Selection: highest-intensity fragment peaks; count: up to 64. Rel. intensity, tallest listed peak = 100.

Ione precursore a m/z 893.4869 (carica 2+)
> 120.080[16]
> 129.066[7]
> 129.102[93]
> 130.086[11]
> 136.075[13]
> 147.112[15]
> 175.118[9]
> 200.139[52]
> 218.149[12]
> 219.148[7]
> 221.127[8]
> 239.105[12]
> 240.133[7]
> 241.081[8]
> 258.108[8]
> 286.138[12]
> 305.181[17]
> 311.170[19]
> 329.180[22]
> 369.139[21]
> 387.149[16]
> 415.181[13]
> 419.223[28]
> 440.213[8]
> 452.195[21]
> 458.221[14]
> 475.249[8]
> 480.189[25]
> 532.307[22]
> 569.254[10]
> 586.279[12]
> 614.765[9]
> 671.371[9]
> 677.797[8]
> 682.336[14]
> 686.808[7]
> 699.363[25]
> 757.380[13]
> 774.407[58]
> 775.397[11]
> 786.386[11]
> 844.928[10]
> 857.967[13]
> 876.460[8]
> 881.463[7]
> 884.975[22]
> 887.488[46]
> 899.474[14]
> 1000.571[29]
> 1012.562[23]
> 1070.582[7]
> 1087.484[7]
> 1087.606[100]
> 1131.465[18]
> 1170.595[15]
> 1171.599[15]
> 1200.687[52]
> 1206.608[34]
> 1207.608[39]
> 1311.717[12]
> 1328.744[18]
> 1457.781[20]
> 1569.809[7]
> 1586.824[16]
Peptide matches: {"AKEEQLSLINQLNSAK": "secure"}
Modified residues: none
Monoisotopic mass: 1784.9632 Da
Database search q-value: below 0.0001
Precursor neutral mass: 1784.959 Da
Fragment annotation:
* 147.112 = y1
* 218.149 = y2
* 305.181 = y3
* 419.223 = y4
* 532.307 = y5
* 774.407 = y7
* 887.488 = y8
* 1000.571 = y9
* 1087.606 = y10
* 1200.687 = y11
* 1328.744 = y12
* 1457.781 = y13
* 1586.824 = y14
* 857.967 = y15^2
* 200.139 = b2
* 329.180 = b3
* 458.221 = b4
* 586.279 = b5
* 699.363 = b6
* 899.474 = b8
* 1012.562 = b9
* 129.102 = y1-H2O
* 130.086 = y1-NH3
* 757.380 = y7-NH3
* 1070.582 = y10-NH3
* 1311.717 = y12-NH3
* 1569.809 = y14-NH3
* 311.170 = b3-H2O
* 440.213 = b4-H2O
* 569.254 = b5-NH3
* 682.336 = b6-NH3
* 881.463 = b8-H2O
* 671.371 = a6
* 884.975 = precursor-NH3^2
* 258.108 = int. EQ
* 369.139 = int. EEQ-H2O
* 387.149 = int. EEQ

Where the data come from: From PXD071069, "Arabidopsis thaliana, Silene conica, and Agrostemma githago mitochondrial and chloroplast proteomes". Percoll-gradient chloroplasts from rosette leaves; lysis with PreOmics iST buffer, S-trap trypsin digestion; nanoLC (EASY-nLC 1200, Aurora 25 cm C18, 160 min gradient) on Q Exactive HF, positive ESI, data-dependent top-12 MS/MS; label-free quantification. Sample details: organism: Arabidopsis thaliana; strain: Col-0; material: purified chloroplasts from rosette leaves; time: about 9 weeks after sowing; medium: potting mix, short day (10 h light); extract: PreOmics iST lysis, S-trap tryptic digest. The protein sample was treated with trypsin for digestion. Instrument used: Q Exactive HF. Fragmentation used: HCD.